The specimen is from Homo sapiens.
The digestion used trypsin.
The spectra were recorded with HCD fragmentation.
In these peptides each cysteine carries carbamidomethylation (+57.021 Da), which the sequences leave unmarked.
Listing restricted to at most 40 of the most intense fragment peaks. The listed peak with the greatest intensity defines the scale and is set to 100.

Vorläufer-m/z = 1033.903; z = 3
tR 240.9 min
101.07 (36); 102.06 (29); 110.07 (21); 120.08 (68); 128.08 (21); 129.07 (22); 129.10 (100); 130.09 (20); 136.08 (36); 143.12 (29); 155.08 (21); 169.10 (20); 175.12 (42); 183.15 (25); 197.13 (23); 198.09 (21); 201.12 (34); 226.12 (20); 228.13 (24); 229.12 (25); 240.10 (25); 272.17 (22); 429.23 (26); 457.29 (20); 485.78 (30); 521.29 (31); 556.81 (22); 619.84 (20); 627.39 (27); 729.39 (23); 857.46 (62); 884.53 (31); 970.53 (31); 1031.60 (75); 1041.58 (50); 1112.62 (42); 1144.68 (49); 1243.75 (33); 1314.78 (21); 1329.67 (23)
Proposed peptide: [Acetyl]-AFRQALQLAACGLAGGSAAVLFSAVAVGKPR, 0.99
PTMs: acetylation on the N-terminus | Molecular formula: C138H227N41O38S | Calculated monoisotopic mass: 3098.6811 Da | Bonds covered: 15 of 30 | Measured neutral mass: 3098.687 Da | Order taken from the database: A1-L6, C11-G12, L13-A18, S23-V25, A26-V27, G28-K29
Ions assigned: 101.07 Imm-Q, 120.08 Imm-F, 129.07 int. AG, 175.12 y(1), 228.13 int. AVG, 272.17 y(2), 429.23 b(7)++, 457.29 y(4), 485.78 b(8)++, 521.29 b(9)++, 556.81 b(10)++, 627.39 y(6), 729.39 b(6), 857.46 b(7), 884.53 y(9), 970.53 b(8), 1031.60 y(10), 1041.58 b(9), 1112.62 b(10), 1144.68 y(11), 1243.75 y(12), 1314.78 y(13), 1329.67 b(12)